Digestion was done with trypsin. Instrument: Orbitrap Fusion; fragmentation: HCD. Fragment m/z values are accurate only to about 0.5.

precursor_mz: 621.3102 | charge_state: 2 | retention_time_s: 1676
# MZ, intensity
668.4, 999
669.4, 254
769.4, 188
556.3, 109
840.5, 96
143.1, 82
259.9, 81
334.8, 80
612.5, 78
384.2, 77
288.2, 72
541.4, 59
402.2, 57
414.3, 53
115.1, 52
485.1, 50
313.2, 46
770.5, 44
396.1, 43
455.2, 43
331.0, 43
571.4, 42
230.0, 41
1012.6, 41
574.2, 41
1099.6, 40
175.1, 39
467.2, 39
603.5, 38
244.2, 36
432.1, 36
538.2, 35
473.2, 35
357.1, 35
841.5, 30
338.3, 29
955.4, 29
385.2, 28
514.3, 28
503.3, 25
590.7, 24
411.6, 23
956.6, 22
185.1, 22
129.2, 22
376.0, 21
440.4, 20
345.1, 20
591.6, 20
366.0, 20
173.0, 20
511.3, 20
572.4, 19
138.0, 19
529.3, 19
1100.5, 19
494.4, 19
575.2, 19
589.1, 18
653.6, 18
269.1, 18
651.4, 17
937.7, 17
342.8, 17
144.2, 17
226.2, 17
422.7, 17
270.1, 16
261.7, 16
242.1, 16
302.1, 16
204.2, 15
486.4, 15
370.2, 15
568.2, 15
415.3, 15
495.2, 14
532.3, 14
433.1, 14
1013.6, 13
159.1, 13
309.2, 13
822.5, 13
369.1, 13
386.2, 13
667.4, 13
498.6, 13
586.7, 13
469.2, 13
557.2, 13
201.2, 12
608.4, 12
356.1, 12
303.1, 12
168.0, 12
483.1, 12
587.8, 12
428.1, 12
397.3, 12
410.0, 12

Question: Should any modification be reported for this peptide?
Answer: Modifications to report: none.

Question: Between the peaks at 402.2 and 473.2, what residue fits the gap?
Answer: The observed gap, 71.0, agrees with the residue mass of alanine (A), 71.0.

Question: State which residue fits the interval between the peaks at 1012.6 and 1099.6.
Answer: Gap 87.0: serine (S), residue mass 87.0.

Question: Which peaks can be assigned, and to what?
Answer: 175.1 (y1 +R), 288.2 (y2 +L), 514.3 (y4 +PE), 571.4 (y5 +G), 668.4 (y6 +P), 334.8 (y6(2+)), 769.4 (y7 +T), 840.5 (y8 +A), 955.4 (y9 +D), 1012.6 (y10 +G), 1099.6 (y11 +S), 143.1 (b2 +AA), 230.0 (b3 +S), 402.2 (b5 +GD), 473.2 (b6 +A), 574.2 (b7 +T), 384.2 (b5-H2O), 455.2 (b6-H2O), 556.3 (b7-H2O), 115.1 (a2), 612.5 (prec-H2O(2+)), 557.2 (b7-H2O iso1), 572.4 (y5 iso1), 575.2 (b7 iso1), 669.4 (y6 iso1), 770.5 (y7 iso1), 841.5 (y8 iso1), 1013.6 (y10 iso1), 1100.5 (y11 iso1)

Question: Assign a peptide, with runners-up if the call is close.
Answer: AASGDATPGPELR [secure, 99%]